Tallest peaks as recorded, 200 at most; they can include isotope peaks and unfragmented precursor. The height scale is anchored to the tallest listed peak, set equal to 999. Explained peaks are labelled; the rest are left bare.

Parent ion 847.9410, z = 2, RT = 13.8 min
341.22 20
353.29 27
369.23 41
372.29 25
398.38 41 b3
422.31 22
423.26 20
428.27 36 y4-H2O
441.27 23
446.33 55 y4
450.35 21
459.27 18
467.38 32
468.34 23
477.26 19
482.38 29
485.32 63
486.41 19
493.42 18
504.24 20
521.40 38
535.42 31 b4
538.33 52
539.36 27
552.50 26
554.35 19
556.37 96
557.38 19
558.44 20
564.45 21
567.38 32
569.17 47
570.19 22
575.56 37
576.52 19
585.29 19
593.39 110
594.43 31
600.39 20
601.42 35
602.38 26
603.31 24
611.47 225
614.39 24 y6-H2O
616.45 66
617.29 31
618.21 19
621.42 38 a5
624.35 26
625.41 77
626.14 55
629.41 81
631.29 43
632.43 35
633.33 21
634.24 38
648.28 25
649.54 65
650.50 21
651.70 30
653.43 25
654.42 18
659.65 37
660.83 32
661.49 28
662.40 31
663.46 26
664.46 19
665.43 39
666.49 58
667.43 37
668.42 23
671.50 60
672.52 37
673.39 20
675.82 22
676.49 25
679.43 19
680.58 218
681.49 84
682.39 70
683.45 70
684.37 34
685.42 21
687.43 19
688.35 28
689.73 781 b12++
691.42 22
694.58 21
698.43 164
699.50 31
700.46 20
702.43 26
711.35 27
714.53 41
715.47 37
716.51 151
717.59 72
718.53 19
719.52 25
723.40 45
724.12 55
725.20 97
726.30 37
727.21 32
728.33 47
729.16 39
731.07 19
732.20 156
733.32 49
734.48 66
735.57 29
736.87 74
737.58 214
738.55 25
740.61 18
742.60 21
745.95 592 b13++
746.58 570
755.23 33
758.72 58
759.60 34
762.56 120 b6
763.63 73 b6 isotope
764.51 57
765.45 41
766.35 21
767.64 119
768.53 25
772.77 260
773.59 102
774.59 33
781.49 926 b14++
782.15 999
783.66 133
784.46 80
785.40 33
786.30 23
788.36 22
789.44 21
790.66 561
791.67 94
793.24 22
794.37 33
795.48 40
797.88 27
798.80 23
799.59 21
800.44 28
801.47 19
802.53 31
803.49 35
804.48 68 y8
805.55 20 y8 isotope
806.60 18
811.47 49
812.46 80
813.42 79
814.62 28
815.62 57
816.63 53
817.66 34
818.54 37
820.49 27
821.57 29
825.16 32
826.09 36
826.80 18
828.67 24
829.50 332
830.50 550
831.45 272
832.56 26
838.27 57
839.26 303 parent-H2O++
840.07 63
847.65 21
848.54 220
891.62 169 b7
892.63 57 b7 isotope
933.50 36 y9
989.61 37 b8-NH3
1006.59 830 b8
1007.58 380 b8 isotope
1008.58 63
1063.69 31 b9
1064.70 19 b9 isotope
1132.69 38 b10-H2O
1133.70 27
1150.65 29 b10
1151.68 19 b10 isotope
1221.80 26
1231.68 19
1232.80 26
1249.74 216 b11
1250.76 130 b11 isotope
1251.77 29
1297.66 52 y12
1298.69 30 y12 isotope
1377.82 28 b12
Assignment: KIRHNIEDGSVQLAD
Match probability: 99%
Mods: none
Formula: C71H119N23O25
Theoretical neutral mass: 1693.8747 Da
Error: -4.3 ppm
Explained intensity: 33%
Peptide ends: one end was not made by the enzyme
Residues whose order the peaks leave open: K1-R3, N5-I6

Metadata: Species: Homo sapiens. GFP-trap immunoprecipitation of GFP-CELF1, SDS-PAGE gel excision (50-120 kDa), trypsin or chymotrypsin digestion; nano-LC C18 45 min gradient, Orbitrap Fusion Lumos DDA top 30, CID ion trap MS/MS; Mascot search with phospho and GlyGly modifications. Cleaved with chymotrypsin. Data were collected with CID fragmentation on Orbitrap Fusion Lumos. Expect fragment mass errors of up to 0.5 m/z.